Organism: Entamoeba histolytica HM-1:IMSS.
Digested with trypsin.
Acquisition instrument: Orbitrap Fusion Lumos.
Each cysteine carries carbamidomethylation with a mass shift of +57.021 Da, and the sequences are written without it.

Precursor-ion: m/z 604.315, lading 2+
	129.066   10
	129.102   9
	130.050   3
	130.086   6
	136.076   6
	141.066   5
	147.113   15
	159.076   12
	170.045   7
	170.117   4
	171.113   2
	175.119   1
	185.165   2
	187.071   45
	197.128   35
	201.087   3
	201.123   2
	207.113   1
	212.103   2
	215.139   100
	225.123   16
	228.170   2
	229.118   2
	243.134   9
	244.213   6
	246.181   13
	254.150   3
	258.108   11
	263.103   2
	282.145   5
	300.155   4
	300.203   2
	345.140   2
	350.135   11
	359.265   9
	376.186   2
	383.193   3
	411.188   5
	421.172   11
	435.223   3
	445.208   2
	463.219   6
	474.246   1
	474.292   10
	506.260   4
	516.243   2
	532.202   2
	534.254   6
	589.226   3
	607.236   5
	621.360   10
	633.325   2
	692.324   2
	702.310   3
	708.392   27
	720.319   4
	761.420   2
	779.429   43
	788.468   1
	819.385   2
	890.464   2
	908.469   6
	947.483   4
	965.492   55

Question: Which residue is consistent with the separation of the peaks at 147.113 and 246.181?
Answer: That is a gap of 99.068, so it matches valine (V) (residue mass 99.068).

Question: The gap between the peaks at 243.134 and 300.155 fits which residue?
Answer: The spacing comes out at 57.021. That corresponds to glycine (G), residue mass 57.021.

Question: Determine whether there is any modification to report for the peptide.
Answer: No modifications to list.

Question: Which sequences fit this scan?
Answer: EIGEASFDIVK - confident

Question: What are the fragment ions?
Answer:
mz,ion
129.102,y(1)-H2O
130.086,y(1)-NH3
141.066,int AS-H2O
147.113,y(1)
159.076,int AS
171.113,int IG
187.071,int GE
201.087,int EA
201.123,int DI-CO
215.139,a(2)
225.123,b(2)-H2O
228.170,y(2)-H2O
229.118,int DI
243.134,b(2)
246.181,y(2)
258.108,int GEA
263.103,int FD
282.145,b(3)-H2O
300.155,b(3)
345.140,int GEAS
350.135,int SFD
359.265,y(3)
376.186,int FDI
411.188,b(4)-H2O
421.172,int ASFD
463.219,int SFDI
474.246,y(9)-H2O²⁺
474.292,y(4)
621.360,y(5)
708.392,y(6)
761.420,y(7)-H2O
779.429,y(7)
890.464,y(8)-H2O
908.469,y(8)
947.483,y(9)-H2O
965.492,y(9)

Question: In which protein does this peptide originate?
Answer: Polyadenylate-binding protein, putative (EHI_033250, C4M6Y2), residues 169 to 179.

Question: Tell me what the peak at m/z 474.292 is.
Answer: The signal at m/z 474.292 corresponds to y(4), namely the last 4 residues (DIVK), charge 1+.